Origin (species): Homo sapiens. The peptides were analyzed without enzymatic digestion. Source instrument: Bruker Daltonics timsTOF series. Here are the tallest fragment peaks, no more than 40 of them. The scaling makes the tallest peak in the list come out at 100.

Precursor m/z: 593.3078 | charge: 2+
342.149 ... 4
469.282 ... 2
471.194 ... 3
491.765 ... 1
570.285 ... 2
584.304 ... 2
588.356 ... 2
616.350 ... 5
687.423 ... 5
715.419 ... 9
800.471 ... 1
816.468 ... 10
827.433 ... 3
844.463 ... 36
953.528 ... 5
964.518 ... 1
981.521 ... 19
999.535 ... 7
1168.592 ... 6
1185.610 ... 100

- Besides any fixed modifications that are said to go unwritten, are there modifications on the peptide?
  No, none.

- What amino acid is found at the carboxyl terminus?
  Tryptophan, symbol W.

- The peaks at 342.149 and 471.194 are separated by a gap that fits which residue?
  The observed gap, 129.045, agrees with the residue mass of glutamate (E), 129.043.

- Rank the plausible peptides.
  1) RLAQFVEHW, probability 99%

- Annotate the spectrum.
  342.149,y2
471.194,y3
469.282,b4
616.350,b5
715.419,b6
844.463,b7
981.521,b8
827.433,b7-17
588.356,a5
687.423,a6
816.468,a7
953.528,a8
584.304,parent-18^2
1185.610,parent

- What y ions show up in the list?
  y2 and y3.

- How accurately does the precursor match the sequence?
  Compared with the calculated m/z (593.3118), the error amounts to -6.8 ppm.

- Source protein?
  Spectrin alpha chain, erythrocytic 1 (SPTA1, P02549), residues 1793 to 1801; number of other genes with the same peptide: 1.

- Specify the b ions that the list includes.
  b4, b5, b6, b7 and b8.